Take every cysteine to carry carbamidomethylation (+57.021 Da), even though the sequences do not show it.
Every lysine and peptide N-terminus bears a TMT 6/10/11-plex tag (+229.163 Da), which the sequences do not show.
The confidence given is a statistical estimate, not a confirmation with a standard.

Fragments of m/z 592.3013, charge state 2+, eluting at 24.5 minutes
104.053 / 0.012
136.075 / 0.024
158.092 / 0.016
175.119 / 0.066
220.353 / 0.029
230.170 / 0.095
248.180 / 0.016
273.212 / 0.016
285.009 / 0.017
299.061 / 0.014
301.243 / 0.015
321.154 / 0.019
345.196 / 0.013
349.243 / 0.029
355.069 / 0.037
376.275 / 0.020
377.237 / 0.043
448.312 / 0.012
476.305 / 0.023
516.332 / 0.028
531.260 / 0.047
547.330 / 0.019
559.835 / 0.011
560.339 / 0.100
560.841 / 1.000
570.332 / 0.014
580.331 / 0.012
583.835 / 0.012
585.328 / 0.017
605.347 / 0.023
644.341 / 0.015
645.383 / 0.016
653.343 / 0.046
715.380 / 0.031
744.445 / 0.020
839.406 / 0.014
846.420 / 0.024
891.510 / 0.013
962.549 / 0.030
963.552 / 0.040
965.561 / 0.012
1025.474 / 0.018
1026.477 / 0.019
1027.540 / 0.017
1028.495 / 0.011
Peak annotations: imm M 104.053, imm Y 136.075, y1-NH3 158.092, y1 175.119, cleaved tag 230.170, y2-NH3 321.154, b1 345.196, b3 531.260, b4 644.341, y5 653.343, b5 715.380, y7 839.406, b6 846.420
Matches:
1. DADIAMYR (0.99)
Calculated monoisotopic mass: 1182.5906 Da; Intensity explained: 20%; Bond coverage: 6 of 7; Measured neutral mass: 1182.588 Da

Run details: Species sampled: Oceanidesulfovibrio marinus. Sample conditions: run type: fraction series; strain: CS1; material: cells. The protease used was trypsin. Run on Q Exactive Plus, fragmented with HCD.